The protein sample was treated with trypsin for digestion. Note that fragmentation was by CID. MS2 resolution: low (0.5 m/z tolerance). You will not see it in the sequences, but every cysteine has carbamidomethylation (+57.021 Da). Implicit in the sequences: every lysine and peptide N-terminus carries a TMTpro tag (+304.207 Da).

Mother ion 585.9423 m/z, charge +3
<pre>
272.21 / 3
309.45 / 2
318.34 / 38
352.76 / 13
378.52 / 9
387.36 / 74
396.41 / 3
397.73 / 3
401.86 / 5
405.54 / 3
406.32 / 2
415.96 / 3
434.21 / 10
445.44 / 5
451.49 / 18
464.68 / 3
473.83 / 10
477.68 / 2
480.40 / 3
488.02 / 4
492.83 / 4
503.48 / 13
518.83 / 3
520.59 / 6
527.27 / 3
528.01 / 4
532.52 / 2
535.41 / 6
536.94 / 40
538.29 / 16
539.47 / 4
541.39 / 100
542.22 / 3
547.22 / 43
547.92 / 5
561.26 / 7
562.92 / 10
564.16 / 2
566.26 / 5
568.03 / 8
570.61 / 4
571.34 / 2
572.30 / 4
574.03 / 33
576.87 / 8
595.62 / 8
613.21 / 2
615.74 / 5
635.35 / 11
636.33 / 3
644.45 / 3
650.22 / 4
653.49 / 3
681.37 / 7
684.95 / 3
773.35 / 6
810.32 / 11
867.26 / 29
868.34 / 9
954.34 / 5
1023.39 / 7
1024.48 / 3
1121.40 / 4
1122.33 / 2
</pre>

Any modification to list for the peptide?
Yes, it carries phosphorylation on S7.

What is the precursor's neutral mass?
Multiplying (m/z − 1.00728) by 3 gives a neutral mass of 1754.805 Da.

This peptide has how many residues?
10 residues in total.

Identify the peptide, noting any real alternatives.
#1 TCDEGSS(+79.97)PSK - secure, 99%

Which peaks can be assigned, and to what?
547.22 y8-H3PO4(2+); 318.34 y3(2+); 867.26 b5; 451.49 y1; 352.76 y4-H3PO4(2+); 635.35 y3; 810.32 b4; 434.21 b5(2+) or y1-NH3; 473.83 y6(2+); 868.34 b5 13C; 595.62 y8(2+); 1023.39 b7-H3PO4; 681.37 b3; 566.26 b2; 954.34 b6; 1121.40 b7; 396.41 y5-H3PO4(2+); 636.33 y3 13C; 1024.48 b7-H3PO4 13C; 477.68 b6(2+); 1122.33 b7 13C

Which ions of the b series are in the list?
b2, b3, b4, b5, b6 and b7.

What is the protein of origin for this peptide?
NK-tumor recognition protein (Nktr, P30415), residues 1054 to 1063.

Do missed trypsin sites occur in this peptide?
Zero missed sites.

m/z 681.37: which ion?
Ion: b3. m/z: 681.37. Corresponds to the first 3 residues (TCD), charge 1+.